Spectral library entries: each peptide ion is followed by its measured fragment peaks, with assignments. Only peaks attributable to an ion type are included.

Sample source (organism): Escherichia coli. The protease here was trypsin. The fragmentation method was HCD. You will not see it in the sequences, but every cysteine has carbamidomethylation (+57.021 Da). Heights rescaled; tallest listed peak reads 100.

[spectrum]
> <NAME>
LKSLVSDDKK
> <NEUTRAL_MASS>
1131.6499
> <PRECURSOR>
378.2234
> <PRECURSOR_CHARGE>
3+
# mass/charge	Intensity	Ion
187.108	4	y3-NH3++
195.621	8	y3++
242.187	11	b2
244.129	19	y4-H2O++
275.208	30	y2
296.650	11	y5++
318.093	6	int(SDD)
329.216	10	b3
346.183	12	y6++
390.237	17	y3
424.295	6	b4-H2O
428.285	4	int(KSLV)
442.300	13	b4
446.243	8	y8++
505.263	17	y4
510.288	13	y9++
574.281	9	y5-H2O
592.294	100	y5
691.364	33	y6
891.486	16	y8
Certainty: 99%

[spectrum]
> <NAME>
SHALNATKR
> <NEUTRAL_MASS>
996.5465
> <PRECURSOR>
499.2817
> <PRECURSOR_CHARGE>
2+
# mass/charge	Intensity	Ion
173.093	3	int(AT)
175.119	21	y1
197.104	12	a2
207.088	3	b2-H2O
209.103	6	int(HA)
225.098	79	b2
278.125	4	b3-H2O
296.135	30	b3
409.221	4	b4
455.764	26	y8++
475.296	4	y4
490.769	8	parent-NH3++
589.345	23	y5
594.297	3	b6
702.427	40	y6
756.435	7	y7-NH3
773.464	100	y7
Certainty: 99%

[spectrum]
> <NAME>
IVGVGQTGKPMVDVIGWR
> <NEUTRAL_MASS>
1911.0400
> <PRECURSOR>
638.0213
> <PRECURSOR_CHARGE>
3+
# mass/charge	Intensity	Ion
157.098	6	int(VG)
159.092	9	Imm-W
171.113	11	int(IG)
175.119	14	y1
185.165	76	a2
186.088	8	int(GQ)
186.125	9	int(GK)
213.160	29	b2
270.182	23	b3
287.172	10	int(TGK)
418.221	9	y3
531.308	7	y4
630.375	15	y5
679.864	7	y12++
735.382	7	y13-NH3++
745.407	13	y6
772.408	33	y14++
841.448	7	y16-H2O++
844.467	8	y7
850.451	59	y16++
899.991	14	y17++
975.510	8	y8
1072.565	100	y9
1257.674	12	y11
1358.738	8	y12
Certainty: 99%

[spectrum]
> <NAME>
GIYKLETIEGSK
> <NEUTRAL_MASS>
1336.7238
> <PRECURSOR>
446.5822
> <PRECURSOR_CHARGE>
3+
# mass/charge	Intensity	Ion
171.113	30	b2
234.146	22	y2
291.167	37	y3
402.203	40	y4-H2O
420.212	34	y4
494.266	25	y9-NH3++
502.781	26	y9++
584.319	51	y10++
634.340	41	y6
763.388	53	y7
876.476	100	y8
Certainty: 99%